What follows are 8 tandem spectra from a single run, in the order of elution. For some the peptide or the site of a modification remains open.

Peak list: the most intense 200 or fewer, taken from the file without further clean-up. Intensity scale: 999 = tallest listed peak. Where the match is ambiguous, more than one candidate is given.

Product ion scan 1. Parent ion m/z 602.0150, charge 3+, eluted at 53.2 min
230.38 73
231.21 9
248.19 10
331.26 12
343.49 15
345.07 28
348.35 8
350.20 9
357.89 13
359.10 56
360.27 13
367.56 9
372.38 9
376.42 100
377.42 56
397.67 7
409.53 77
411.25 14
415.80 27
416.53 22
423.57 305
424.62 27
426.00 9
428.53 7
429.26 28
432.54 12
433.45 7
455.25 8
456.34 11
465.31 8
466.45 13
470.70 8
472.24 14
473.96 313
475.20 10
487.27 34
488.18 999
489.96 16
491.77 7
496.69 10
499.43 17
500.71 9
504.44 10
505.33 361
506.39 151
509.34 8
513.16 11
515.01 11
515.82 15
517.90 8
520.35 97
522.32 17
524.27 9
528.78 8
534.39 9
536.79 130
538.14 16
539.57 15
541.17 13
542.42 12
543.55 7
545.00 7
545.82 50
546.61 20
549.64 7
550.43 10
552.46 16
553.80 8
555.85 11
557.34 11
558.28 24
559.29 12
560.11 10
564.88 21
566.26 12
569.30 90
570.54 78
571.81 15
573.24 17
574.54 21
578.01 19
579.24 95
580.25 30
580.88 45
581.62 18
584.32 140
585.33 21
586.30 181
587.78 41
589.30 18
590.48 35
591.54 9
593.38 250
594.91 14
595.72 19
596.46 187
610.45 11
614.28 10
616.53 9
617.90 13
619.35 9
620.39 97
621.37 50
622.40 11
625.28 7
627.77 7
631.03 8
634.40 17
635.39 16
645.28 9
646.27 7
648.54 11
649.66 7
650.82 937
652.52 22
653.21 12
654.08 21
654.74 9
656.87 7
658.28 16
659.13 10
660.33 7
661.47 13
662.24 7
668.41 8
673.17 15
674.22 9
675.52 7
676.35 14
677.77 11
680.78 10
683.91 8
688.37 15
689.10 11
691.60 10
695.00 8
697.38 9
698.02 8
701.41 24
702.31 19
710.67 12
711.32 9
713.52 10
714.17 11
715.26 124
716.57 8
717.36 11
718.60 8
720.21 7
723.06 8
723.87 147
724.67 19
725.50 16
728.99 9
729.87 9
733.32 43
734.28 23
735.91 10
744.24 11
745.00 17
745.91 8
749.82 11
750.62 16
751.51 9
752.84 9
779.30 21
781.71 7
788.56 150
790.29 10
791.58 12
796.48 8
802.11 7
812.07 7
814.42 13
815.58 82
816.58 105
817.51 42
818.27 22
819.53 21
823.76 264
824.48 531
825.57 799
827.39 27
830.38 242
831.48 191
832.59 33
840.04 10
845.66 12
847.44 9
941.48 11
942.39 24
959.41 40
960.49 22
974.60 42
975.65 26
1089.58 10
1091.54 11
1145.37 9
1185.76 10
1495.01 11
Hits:
1. [TMT6plex]-EK[TMT6plex]EEPLN[Deamidated]EK[TMT6plex], probability 0.98
Bonds covered: 7 of 8
Taxon: Mus musculus
Labelled peaks: 376.42 is y1, 505.33 is y2, 620.39 is y3, 733.32 is y4, 830.38 is y5, 415.80 is y5^2+, 959.41 is y6, 723.87 is y8^2+, 423.57 is b3^2+, 974.60 is b4, 488.18 is b4^2+, 536.79 is b5^2+, 650.82 is b7^2+, 487.27 is y2-18, 584.32 is b6-17^2+ or b6-18^2+, 715.26 is b8^2+ or y8-17^2+, 596.46 is p-18^3+, 506.39 is y2 isotope, 621.37 is y3 isotope, 734.28 is y4 isotope, 960.49 is y6 isotope, 975.65 is b4 isotope

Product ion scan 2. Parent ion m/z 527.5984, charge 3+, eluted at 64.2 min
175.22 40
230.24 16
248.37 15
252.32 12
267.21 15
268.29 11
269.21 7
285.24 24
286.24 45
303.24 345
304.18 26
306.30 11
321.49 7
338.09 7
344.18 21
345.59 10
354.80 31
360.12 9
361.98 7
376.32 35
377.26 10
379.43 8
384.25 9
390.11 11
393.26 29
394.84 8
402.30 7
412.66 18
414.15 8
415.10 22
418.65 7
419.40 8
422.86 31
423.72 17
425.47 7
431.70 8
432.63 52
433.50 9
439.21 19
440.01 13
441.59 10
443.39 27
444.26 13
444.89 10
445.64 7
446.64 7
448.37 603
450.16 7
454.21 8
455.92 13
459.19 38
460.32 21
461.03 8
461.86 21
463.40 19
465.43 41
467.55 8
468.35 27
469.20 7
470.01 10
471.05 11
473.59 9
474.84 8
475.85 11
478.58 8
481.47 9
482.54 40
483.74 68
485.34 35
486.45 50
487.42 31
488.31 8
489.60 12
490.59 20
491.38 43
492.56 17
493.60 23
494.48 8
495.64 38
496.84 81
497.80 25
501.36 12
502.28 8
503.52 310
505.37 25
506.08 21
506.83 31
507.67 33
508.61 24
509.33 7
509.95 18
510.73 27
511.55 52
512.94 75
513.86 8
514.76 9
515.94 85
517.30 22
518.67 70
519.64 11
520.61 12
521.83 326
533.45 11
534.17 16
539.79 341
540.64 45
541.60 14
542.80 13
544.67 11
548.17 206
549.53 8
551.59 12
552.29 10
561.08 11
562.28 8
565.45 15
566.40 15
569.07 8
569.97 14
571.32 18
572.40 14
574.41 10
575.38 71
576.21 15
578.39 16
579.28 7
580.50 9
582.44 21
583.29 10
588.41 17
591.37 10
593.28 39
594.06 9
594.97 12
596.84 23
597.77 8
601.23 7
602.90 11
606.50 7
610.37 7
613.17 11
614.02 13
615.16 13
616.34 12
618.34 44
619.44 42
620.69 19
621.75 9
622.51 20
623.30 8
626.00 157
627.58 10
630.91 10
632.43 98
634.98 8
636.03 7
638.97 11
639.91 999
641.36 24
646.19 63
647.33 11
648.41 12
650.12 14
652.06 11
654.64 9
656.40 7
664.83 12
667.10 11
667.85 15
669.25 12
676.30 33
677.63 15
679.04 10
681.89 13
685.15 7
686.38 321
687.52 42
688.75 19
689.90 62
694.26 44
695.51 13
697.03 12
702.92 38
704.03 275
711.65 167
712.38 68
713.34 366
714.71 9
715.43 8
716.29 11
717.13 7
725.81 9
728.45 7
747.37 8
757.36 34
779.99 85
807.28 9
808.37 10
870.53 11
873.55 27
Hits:
1. [TMT6plex]-NVQDAIADAEQR with a sodium ion in place of a proton (+21.982 Da); the site is not settled, probability 0.90
Taxon: Homo sapiens
Labelled peaks: 175.22 is y1, 303.24 is y2, 503.52 is y4, 711.65 is y6, 448.37 is y8^2+, 443.39 is b2, 686.38 is b4, 539.79 is b8^2+, 639.91 is b10^2+, 704.03 is b11^2+, 496.84 is y9-18^2+, 521.83 is p-18^3+, 687.52 is b4 isotope

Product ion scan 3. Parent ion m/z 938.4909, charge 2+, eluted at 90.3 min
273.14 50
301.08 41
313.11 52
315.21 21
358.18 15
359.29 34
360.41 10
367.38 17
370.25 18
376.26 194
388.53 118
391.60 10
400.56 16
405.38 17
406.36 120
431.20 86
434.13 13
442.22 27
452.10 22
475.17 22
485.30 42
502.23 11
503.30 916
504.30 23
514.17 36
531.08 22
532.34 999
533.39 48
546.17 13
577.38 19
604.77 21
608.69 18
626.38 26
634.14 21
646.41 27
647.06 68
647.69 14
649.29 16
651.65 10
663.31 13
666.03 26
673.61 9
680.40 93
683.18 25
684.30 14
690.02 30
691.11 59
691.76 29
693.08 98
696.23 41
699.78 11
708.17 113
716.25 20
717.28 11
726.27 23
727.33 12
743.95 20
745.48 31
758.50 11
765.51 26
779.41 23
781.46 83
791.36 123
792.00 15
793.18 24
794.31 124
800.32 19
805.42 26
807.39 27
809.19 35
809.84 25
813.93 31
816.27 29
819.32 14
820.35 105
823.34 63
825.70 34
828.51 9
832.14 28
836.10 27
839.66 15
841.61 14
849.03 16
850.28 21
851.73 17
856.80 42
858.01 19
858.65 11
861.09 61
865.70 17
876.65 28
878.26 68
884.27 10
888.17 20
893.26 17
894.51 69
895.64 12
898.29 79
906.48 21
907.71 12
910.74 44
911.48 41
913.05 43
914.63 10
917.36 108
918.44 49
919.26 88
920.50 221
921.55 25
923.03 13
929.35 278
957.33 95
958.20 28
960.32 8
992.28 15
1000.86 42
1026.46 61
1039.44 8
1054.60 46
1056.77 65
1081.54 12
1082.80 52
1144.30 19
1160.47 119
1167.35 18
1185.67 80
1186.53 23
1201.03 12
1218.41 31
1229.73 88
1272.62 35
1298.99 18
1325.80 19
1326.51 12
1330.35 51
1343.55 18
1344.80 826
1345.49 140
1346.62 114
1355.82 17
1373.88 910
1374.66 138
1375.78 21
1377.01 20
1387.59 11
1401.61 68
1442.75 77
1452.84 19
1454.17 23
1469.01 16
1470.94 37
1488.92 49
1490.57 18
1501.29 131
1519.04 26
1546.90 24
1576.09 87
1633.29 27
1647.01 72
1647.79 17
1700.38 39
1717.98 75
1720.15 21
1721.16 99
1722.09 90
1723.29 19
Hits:
1. [TMT6plex]-ASN[Deamidated]TSEVYFDGVK[TMT6plex], probability 0.98
Bonds covered: 12 of 12
Taxon: Mus musculus
Labelled peaks: 376.26 is y1, 532.34 is y3, 794.31 is y5, 957.33 is y6, 1185.67 is y8, 1272.62 is y9, 1373.88 is y10, 301.08 is b1, 388.53 is b2, 503.30 is b3, 820.35 is b6, 919.26 is b7, 1229.73 is b9, 1344.80 is b10, 1401.61 is b11, 359.29 is y1-17, 485.30 is b3-18, 273.14 is a1, 929.35 is p-18^2+, 360.41 is y1-17 isotope, 504.30 is b3 isotope, 533.39 is y3 isotope, 958.20 is y6 isotope, 1186.53 is y8 isotope

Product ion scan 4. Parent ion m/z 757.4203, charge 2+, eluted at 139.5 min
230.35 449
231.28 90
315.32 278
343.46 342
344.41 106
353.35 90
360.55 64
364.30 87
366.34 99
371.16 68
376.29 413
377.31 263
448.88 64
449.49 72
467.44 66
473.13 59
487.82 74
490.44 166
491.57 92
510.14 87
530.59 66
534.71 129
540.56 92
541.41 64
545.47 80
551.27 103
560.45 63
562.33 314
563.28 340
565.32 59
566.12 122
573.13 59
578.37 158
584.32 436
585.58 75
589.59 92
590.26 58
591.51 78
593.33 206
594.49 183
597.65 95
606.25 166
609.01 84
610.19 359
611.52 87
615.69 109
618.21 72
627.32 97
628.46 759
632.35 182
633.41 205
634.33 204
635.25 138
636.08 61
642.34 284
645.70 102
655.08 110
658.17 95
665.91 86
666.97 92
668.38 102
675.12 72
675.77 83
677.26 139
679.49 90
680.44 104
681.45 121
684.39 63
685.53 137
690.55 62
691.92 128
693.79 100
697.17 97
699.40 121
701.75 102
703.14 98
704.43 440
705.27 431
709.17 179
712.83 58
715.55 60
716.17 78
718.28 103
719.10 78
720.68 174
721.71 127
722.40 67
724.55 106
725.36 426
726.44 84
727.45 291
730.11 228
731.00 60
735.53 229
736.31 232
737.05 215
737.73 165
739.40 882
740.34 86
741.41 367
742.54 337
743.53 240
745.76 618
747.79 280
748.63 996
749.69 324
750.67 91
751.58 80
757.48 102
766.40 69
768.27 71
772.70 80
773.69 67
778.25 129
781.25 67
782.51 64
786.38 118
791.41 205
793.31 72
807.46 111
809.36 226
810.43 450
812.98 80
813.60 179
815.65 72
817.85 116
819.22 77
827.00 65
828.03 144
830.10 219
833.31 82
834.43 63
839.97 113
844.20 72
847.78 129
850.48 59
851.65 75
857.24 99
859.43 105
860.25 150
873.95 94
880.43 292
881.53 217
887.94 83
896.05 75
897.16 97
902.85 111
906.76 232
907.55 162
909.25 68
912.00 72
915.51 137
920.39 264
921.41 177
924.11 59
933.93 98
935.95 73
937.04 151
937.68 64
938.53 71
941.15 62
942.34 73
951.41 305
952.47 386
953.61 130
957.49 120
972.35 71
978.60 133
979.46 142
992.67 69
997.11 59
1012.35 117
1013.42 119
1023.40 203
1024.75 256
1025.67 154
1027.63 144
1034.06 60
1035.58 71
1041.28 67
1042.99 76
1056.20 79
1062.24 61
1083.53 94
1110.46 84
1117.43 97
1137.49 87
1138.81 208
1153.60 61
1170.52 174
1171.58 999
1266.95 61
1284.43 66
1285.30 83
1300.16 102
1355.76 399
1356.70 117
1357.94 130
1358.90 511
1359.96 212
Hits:
1. [+229.1629]-IFCSEAAWK[+229.1629] at M+1, probability 0.90
Taxon: Mus musculus
Labelled peaks: 376.29 is y1, 562.33 is y2, 633.41 is y3, 704.43 is y4, 1170.52 is y8, 490.44 is b2, 593.33 is b3, 680.44 is b4, 809.36 is b5, 880.43 is b6, 951.41 is b7, 1137.49 is b8, 1153.60 is y8-17, 791.41 is b5-18, 315.32 is a1, 565.32 is a3

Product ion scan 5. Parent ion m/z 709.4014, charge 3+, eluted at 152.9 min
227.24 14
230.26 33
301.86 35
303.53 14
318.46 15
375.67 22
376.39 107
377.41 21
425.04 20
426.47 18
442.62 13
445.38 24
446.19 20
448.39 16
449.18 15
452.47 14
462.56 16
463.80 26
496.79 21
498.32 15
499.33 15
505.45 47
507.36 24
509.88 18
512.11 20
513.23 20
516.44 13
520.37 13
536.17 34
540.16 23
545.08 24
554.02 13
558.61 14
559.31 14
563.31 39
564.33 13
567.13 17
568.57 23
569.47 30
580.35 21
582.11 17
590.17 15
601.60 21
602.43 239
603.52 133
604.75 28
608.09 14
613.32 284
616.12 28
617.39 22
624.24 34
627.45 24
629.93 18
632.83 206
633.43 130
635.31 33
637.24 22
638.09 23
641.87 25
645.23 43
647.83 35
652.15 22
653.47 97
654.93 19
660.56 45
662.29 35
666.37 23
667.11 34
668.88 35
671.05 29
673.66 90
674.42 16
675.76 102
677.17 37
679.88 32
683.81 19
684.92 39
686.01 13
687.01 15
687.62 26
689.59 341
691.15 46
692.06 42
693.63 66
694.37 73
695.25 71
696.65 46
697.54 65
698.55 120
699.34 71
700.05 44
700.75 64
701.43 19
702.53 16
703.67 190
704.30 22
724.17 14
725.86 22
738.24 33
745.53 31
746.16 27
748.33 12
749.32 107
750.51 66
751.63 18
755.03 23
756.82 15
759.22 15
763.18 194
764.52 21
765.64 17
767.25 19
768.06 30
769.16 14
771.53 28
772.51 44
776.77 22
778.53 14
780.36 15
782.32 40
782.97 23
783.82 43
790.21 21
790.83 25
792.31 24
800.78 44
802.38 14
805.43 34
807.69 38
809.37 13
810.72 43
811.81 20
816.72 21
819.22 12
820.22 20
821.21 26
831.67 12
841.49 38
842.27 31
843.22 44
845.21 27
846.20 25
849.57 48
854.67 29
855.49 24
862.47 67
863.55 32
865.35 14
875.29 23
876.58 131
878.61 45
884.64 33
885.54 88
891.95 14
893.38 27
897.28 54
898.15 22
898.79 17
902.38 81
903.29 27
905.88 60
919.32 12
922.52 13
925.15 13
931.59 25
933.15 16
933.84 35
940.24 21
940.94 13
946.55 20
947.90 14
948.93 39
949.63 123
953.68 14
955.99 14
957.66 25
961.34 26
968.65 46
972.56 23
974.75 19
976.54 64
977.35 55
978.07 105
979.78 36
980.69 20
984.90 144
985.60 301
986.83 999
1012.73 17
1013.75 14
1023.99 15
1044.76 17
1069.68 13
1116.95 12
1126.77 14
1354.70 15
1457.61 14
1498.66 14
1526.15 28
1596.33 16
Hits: not identified

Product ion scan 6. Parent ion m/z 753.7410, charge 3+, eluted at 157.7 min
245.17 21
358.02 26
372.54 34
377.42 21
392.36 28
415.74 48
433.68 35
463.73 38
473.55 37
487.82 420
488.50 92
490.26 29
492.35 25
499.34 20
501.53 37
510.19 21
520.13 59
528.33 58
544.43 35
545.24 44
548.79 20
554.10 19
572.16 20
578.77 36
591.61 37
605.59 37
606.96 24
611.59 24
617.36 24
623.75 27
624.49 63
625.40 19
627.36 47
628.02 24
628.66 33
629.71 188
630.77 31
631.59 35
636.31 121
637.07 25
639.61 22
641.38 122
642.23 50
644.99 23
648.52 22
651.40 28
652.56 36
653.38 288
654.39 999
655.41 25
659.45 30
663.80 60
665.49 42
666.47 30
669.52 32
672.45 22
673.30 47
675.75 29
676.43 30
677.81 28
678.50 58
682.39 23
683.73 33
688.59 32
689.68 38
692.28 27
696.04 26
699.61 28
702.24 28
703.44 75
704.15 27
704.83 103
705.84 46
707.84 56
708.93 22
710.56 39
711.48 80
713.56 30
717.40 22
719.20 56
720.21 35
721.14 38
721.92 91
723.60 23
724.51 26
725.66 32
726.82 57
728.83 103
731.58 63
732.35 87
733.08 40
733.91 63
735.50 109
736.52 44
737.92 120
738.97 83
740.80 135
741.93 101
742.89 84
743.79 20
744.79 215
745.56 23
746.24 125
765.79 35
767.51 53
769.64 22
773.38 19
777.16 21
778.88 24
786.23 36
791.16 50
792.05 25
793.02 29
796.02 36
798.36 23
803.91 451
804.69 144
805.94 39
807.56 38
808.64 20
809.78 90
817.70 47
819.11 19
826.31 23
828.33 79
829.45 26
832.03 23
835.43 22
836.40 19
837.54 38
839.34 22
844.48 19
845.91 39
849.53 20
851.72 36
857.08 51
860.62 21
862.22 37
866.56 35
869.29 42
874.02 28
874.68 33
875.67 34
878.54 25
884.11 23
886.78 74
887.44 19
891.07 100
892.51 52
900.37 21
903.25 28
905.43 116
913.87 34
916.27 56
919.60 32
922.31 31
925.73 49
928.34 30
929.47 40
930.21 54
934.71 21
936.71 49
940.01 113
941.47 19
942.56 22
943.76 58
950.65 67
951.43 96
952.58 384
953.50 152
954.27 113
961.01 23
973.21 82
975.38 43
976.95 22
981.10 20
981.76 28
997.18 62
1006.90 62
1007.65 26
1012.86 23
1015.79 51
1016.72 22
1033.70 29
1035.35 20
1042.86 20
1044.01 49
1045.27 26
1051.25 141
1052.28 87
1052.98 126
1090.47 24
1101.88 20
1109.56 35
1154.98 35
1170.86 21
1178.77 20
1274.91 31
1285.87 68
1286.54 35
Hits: unassigned

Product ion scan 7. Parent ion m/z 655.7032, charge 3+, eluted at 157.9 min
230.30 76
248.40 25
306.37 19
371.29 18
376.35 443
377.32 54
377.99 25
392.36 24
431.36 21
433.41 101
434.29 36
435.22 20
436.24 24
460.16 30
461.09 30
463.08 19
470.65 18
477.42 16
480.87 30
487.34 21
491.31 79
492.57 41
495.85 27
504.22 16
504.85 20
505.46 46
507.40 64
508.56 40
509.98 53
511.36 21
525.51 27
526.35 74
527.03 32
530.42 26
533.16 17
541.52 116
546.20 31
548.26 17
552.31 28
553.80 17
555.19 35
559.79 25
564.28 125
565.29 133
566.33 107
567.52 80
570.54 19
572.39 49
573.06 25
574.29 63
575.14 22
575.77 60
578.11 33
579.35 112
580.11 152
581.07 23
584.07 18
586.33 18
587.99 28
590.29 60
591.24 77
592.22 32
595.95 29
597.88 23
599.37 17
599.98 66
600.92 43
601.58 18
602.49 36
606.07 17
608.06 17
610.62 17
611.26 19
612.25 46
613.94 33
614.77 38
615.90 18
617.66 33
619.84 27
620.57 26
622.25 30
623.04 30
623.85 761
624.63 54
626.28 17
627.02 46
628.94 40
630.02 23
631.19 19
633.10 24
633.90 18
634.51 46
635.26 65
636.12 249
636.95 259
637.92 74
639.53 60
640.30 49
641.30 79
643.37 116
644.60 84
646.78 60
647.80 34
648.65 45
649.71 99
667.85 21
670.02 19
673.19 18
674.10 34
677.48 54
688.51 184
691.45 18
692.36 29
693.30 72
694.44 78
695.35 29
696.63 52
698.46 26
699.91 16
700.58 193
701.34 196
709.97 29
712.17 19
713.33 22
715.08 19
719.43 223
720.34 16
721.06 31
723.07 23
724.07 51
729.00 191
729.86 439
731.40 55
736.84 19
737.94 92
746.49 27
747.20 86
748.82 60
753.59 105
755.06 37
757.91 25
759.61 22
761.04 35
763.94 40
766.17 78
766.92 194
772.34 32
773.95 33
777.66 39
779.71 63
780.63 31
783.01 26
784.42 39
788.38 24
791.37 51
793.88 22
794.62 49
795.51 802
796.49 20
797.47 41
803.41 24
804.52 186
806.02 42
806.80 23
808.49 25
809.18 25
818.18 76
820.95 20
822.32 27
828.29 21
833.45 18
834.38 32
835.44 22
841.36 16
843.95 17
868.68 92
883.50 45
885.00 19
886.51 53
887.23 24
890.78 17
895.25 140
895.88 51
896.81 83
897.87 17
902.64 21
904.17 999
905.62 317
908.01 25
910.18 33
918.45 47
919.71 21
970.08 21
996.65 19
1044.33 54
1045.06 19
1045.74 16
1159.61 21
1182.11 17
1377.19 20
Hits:
1. [TMT6plex]-TENPLVLIDEVDK[TMT6plex] + a sodium ion in place of a proton (+21.982 Da) (site open), probability 0.40
2. anything else, probability 0.60
Labelled peaks: 376.35 is y1, 491.31 is y2, 590.29 is y3, 719.43 is y4, 753.59 is y11^2+, 460.16 is b2, 574.29 is b3, 784.42 is b5, 883.50 is b6, 623.85 is b9^2+, 688.51 is b10^2+, 737.94 is b11^2+, 795.51 is b12^2+, 701.34 is y4-18, 433.41 is b6-18^2+, 729.00 is b11-18^2+, 643.37 is a4, 649.71 is p-18^3+, 377.32 is y1 isotope, 575.14 is b3 isotope, 720.34 is y4 isotope

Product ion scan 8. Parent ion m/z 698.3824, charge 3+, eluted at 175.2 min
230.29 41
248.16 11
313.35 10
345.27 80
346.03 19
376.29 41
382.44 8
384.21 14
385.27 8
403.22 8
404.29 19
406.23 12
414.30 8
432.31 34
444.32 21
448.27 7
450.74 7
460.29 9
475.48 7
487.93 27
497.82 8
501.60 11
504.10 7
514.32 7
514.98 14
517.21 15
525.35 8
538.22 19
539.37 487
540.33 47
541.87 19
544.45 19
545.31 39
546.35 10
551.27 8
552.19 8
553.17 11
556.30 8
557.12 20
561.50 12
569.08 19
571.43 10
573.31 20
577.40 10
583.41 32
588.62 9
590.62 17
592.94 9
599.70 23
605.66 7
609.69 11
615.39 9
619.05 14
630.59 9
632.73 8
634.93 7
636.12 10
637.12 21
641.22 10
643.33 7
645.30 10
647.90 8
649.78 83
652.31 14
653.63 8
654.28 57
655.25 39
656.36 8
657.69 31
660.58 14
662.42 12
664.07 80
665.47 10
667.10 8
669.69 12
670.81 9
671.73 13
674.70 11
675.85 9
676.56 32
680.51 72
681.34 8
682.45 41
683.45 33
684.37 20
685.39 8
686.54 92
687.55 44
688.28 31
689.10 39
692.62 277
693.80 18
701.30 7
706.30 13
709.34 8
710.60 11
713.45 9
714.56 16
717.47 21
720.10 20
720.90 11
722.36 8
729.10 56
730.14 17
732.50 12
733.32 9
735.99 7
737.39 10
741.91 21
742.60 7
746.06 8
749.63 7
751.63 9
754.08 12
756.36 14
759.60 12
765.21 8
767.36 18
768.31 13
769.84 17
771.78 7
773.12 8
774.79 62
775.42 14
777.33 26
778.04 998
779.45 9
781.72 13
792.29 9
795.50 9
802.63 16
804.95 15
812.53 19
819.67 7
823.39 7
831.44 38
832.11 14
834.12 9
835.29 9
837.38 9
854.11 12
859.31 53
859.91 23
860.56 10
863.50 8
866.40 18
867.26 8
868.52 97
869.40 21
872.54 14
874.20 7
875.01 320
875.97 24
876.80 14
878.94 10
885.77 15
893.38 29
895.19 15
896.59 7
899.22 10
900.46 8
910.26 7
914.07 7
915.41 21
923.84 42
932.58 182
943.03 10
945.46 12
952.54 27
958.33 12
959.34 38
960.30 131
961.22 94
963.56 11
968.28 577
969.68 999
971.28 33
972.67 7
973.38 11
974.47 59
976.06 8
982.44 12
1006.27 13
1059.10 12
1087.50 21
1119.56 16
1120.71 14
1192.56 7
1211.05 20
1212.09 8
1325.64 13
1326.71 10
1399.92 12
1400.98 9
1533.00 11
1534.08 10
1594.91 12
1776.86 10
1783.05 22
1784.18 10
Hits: unidentified

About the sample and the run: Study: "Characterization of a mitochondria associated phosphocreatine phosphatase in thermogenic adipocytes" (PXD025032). Species sampled: Mus musculus. The study asks what enzyme drives futile creatine cycling in thermogenic fat cells. A purified mitochondrial fraction with phosphocreatine hydrolase activity was analysed by quantitative proteomics, identifying TNAP, and adipose tissue from mice with adipocyte TNAP depletion was compared with controls. Samples were TMTpro-multiplexed, so each run holds several conditions. Peptides were generated by digestion with trypsin. For these measurements the instrument was Orbitrap Fusion Lumos and fragmentation was done by CID. Expect fragment mass errors of up to 0.5 m/z.